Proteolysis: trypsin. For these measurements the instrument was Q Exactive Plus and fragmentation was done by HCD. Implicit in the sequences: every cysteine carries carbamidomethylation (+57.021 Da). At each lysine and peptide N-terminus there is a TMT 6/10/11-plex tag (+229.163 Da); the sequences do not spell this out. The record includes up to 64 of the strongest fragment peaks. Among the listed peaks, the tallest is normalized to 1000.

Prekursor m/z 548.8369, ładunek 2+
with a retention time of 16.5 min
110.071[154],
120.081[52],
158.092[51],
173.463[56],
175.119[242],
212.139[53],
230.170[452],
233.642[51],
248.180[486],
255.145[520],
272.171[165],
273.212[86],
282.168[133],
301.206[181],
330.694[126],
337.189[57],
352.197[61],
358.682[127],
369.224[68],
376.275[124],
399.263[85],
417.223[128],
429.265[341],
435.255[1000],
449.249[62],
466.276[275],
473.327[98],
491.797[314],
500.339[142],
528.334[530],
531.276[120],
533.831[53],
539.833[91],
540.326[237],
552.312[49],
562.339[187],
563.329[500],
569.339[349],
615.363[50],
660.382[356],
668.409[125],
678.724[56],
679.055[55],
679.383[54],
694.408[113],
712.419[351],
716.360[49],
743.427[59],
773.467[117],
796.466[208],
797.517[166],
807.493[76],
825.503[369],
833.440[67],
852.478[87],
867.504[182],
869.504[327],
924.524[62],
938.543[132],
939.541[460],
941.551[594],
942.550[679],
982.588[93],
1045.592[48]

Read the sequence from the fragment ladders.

The precursor, m/z 548.8369 with charge state 2+, has neutral mass 1095.659 Da.

The y series is read from the C-terminus and starts from water plus a proton (19.018):
y1 175.119: +156.101 = R
y2 272.171: +97.052 = P
y? 569.339: +297.168 = an unresolved gap
y? 668.409: +99.070 = V
y? 796.466: +128.057 = Q
Last y ion to MH+: 300.20 = A with the terminal +229.16

The b series goes from the N-terminus, and its starting value is a proton (1.007):
b1 301.206: +300.199 = A with the terminal +229.16
b2 429.265: +128.059 = Q
b3 528.334: +99.069 = V
b5 712.419: +184.085 = possibly P + S
b6 825.503: +113.084 = L/I
From the final b ion to the full peptide (MH+, water subtracted): 253.15 = possibly P + R

Together the steps give AQV[184.085]LPR, with each open stretch written as its mass. Read L as L or I.

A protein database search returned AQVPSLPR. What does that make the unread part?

184.085: PS, 184.085 by calculation
Peptide mass: 1095.660 Da (calculated).

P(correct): 99%
Fragment matches:
158.092	y1-NH3+
175.119	y1+
230.170	tag ion
255.145	y2-NH3+
272.171	y2+
273.212	a1+
301.206	b1+
429.265	b2+
500.339	a3+
528.334	b3+
539.833	p-H2O++
540.326	p-NH3++
552.312	y5-NH3+
569.339	y5+
668.409	y6+
694.408	b5-H2O+
712.419	b5+
796.466	y7+
807.493	b6-H2O+
825.503	b6+
Probable second peptide in the scan: RGPLTDLPPPPPR (3+), giving y3+ 369.224, y4+ 466.276, y5+ 563.329, y6+ 660.382, y7+ 773.467, b6+ 869.504, b7+ 982.588